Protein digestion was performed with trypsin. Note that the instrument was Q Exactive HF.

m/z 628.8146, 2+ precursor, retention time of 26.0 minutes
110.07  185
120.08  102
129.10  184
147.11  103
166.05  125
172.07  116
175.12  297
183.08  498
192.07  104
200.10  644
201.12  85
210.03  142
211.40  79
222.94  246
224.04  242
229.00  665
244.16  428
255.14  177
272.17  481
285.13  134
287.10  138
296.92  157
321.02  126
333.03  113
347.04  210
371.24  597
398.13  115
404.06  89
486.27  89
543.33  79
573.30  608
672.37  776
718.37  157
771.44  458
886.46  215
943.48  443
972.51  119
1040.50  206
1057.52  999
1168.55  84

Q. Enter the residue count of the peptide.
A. 12 residues in total.

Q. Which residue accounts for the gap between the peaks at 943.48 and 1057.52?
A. Delta = 114.04; match: asparagine (N) (residue mass 114.04).

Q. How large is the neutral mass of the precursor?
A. By the relation M = (m/z − 1.00728) × 2, M is 1255.615 Da.

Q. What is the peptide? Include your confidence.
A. AQNGDVVSDVPR (very high)

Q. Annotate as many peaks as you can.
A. 172.07 [internal NG], 175.12 [y1], 183.08 [b2-NH3], 200.10 [b2], 255.14 [y2-NH3], 272.17 [y2], 287.10 [internal NGD], 371.24 [y3], 573.30 [y5], 672.37 [y6], 771.44 [y7], 886.46 [y8], 943.48 [y9], 1040.50 [y10-NH3], 1057.52 [y10], 1168.55 [y11-NH3]

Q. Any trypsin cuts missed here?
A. No.

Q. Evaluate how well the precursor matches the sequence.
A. By calculation the m/z is 628.8151, which means an error of -0.8 ppm.

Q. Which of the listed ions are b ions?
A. b2.

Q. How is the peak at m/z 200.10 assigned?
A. The m/z 200.10 peak is b2, meaning the first 2 residues (AQ), charge 1+.